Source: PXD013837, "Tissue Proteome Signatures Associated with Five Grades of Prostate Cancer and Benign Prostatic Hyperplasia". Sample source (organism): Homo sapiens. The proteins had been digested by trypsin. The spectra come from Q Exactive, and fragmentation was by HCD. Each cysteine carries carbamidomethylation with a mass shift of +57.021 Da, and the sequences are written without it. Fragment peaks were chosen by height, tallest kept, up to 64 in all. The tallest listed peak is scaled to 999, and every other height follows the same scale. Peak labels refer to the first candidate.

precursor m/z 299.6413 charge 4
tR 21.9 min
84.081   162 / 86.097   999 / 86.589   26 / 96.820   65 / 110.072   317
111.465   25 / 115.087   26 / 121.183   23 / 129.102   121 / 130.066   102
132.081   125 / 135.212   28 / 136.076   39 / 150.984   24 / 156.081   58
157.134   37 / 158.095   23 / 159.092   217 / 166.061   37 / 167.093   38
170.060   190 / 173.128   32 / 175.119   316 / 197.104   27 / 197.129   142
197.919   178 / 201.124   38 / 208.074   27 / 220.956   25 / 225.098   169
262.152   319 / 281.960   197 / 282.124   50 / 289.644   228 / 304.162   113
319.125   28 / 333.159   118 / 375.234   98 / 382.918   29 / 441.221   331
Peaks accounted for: 175.119 [y1 +R] | 304.162 [y2 +E] | 441.221 [y3 +H] | 289.644 [y4(2+) +H] | 333.159 [y5(2+) +S] | 158.095 [y1-17] | 319.125 [a2] | 173.128 [int LS-28] | 197.104 [int SH-28] | 201.124 [int LS] | 225.098 [int SH] | 86.097 [immonium L/I] | 110.072 [immonium H] | 159.092 [immonium W]
Suggested sequence: WCALSHHER
Estimated confidence: very high, 98%
Molecular formula: C51H74N18O14S
Calculated mass: 1194.5353 Da
Share of listed intensity explained: 57%
Species: Homo sapiens